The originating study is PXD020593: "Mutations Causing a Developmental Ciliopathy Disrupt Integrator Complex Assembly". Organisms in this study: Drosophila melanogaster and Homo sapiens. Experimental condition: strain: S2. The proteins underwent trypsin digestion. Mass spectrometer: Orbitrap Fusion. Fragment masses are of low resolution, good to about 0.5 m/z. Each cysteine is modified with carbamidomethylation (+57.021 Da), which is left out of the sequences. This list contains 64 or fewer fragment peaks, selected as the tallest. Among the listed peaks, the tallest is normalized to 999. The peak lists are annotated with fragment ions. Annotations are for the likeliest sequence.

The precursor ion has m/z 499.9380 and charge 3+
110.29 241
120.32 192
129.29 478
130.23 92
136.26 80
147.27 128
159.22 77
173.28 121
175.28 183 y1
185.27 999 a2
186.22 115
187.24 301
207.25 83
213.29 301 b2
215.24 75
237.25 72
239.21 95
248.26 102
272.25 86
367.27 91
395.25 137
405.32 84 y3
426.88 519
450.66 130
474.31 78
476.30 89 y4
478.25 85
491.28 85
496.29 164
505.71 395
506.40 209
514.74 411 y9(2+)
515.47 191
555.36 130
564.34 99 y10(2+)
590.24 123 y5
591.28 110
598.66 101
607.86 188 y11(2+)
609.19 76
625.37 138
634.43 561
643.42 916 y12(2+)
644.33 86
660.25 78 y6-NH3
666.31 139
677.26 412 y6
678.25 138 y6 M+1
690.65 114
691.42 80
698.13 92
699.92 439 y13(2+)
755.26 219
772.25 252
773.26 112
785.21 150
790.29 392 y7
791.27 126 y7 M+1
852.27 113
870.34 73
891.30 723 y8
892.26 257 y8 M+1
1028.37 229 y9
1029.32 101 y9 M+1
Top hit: VLASVHTISNATER
How sure: 99%
Competing matches: none
Mods: none
Elemental formula: C63H108N20O22
Monoisotopic mass: 1496.7947 Da
Error: -1.7 ppm
Matched intensity: 47%
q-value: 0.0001
Source protein: ATP-dependent DNA helicase II subunit 2 (ku80, L0CQ20)
Taxon: Drosophila melanogaster
Neutral mass: 1496.792 Da
Residues whose order the peaks leave open: T12-E13